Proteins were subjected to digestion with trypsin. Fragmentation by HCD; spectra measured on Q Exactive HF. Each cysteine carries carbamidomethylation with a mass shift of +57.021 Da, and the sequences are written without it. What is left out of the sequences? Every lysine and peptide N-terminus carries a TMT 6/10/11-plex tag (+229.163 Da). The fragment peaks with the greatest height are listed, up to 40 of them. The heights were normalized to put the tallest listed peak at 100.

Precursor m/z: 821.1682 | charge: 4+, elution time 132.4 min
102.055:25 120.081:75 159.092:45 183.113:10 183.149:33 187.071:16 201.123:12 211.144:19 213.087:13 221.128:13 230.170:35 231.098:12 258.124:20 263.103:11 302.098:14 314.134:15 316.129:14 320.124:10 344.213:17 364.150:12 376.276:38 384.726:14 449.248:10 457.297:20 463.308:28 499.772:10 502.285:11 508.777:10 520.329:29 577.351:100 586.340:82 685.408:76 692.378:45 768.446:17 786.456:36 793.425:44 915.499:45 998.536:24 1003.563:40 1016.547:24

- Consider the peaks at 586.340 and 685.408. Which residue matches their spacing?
  The peaks are 99.068 apart, matching valine (V) with residue mass 99.068.

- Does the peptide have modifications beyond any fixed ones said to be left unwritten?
  No, nothing to report.

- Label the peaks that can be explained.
  376.276 y1 | 463.308 y2 | 520.329 y3 | 577.351 y4 | 692.378 y5 | 793.425 y6 | 1003.563 y8 | 502.285 y8++ | 344.213 b1 | 457.297 b2 | 586.340 b3 | 685.408 b4 | 786.456 b5 | 915.499 b6 | 1016.547 b7 | 768.446 b5-H2O | 998.536 b7-H2O | 183.113 internal VT-H2O | 183.149 internal PL-CO | 187.071 internal GE | 201.123 internal VT | 211.144 internal PL | 213.087 internal TE-H2O | 231.098 internal TE | 258.124 internal AW | 263.103 internal FD | 302.098 internal DGE | 316.129 internal WE | 320.124 internal FDG | 364.150 internal TFD | 102.055 imm E | 120.081 imm F | 159.092 imm W | 230.170 cleaved tag

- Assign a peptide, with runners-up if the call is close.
  1. NLEVTETFDGEVSLAWEEPLTDGGSK (secure)